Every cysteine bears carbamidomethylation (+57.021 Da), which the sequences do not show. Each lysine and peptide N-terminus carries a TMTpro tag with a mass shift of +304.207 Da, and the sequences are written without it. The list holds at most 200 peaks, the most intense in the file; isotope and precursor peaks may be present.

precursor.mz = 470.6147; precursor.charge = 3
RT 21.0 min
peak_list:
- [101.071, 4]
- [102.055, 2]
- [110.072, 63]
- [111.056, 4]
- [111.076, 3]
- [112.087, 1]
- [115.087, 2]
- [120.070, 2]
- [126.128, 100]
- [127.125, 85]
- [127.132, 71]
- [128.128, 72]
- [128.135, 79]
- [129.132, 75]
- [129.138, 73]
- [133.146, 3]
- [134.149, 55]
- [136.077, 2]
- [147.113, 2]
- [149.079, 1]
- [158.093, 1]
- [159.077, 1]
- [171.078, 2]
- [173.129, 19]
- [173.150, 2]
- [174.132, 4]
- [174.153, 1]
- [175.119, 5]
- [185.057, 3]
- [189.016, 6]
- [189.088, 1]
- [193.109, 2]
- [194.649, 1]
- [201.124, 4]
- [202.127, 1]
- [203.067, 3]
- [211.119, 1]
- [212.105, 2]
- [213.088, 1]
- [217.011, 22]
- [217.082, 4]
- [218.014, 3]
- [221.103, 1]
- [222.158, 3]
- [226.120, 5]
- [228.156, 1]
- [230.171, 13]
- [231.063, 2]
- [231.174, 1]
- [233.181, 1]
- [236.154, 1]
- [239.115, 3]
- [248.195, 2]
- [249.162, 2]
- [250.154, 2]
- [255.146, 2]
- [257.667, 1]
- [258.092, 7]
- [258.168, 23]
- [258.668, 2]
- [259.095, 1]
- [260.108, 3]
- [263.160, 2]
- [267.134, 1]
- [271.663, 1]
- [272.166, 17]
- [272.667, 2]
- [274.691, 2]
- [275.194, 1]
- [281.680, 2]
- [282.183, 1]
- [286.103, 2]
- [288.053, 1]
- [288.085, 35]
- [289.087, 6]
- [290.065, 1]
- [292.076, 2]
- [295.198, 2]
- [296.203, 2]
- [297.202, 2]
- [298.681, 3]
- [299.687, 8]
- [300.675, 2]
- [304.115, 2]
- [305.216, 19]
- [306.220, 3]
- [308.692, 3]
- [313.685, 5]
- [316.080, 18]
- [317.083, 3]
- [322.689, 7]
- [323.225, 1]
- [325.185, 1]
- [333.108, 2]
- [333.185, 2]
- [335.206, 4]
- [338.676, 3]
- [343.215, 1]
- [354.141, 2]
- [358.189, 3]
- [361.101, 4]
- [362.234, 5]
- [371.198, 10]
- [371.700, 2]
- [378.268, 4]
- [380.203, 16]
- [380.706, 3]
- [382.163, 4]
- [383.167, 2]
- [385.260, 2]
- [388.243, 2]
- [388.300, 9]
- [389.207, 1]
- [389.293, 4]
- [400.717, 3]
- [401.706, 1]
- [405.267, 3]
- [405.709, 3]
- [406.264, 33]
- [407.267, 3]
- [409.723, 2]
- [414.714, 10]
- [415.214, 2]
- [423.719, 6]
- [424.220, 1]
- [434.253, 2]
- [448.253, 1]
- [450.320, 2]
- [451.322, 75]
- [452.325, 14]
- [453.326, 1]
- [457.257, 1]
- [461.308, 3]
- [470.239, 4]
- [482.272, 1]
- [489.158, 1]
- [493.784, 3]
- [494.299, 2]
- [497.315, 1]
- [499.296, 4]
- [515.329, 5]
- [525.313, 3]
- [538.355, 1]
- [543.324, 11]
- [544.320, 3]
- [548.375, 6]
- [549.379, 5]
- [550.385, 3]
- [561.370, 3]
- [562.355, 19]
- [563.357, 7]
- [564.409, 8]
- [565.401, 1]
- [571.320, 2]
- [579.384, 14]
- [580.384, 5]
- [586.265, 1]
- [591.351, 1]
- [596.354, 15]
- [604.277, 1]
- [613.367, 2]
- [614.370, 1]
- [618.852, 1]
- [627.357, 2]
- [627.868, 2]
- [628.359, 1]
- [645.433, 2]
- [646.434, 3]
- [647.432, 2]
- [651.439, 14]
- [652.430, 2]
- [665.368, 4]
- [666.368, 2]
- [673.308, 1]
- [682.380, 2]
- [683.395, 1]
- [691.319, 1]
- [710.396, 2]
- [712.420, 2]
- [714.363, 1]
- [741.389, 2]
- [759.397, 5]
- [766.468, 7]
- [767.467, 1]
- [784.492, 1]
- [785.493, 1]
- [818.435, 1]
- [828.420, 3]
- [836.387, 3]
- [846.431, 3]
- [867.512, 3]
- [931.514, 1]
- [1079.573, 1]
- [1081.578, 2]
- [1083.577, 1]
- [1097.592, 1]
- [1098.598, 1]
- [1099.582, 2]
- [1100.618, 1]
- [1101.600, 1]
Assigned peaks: imm(H) 110.072 | imm(H)+i 111.076 | tag reporter 126.128 | tag reporter 127.125 | tag reporter 127.132 | tag reporter 128.128 | tag reporter 128.135 | tag reporter 129.132 | tag reporter 129.138 | tag reporter 133.146 | tag reporter 134.149 | int(SI-CO) 173.129 | int(SI-CO)+i 174.132 | int(DS-H2O) 185.057 | int(TD-CO) 189.088 | int(SI) 201.124 | int(SI)+i 202.127 | int(DS) 203.067 | int(HT-CO) 211.119 | int(TD) 217.082 | int(HT-H2O) 221.103 | int(HT) 239.115 | b2-H2O(2+) 263.160 | b2(2+) 272.166 | b2(2+)+i 272.667 | int(TDS-H2O) 286.103 | int(TDS) 304.115 | intact tag 305.216 | intact tag+i 306.220 | b3-H2O(2+) 313.685 | b3(2+) 322.689 | int(HTD) 354.141 | b4-H2O(2+) 371.198 | b4-H2O(2+)+i 371.700 | a1 378.268 | b4(2+) 380.203 | b4(2+)+i 380.706 | b1 406.264 | b1+i 407.267 | b5-H2O(2+) 414.714 | b5-H2O(2+)+i 415.214 | b5(2+) 423.719 | b5(2+)+i 424.220 | y1 451.322 | y1+i 452.325 | y1+2i 453.326 | y6-H2O(2+) 493.784 | a2 515.329 | b2-H2O 525.313 | b2 543.324 | y2 564.409 | y3 651.439 | b4-H2O 741.389 | b4 759.397 | y4 766.468 | y4+i 767.467 | a5 818.435 | b5-H2O 828.420 | b5 846.431 | y5 867.512
Leading candidate: THTDSIK
Estimated confidence: 0.99
Formula: C49[13C]14H106N12[15N]4O19
Monoisotopic mass: 1408.8171 Da
Mass error: +3.6 ppm
Matched intensity: 69%
Bonds covered: 6 of 6
Protein match: Eukaryotic translation initiation factor 4E type 2 (Eif4e2, Q8BMB3)
Residues: 216-222
Taxon: Mus musculus
Measured neutral mass: 1408.822 Da

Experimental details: Species sampled: Mus musculus. Recorded for this sample: material: medial prefrontal cortex. Protease for the digest: trypsin. Which instrument? Orbitrap Fusion Lumos.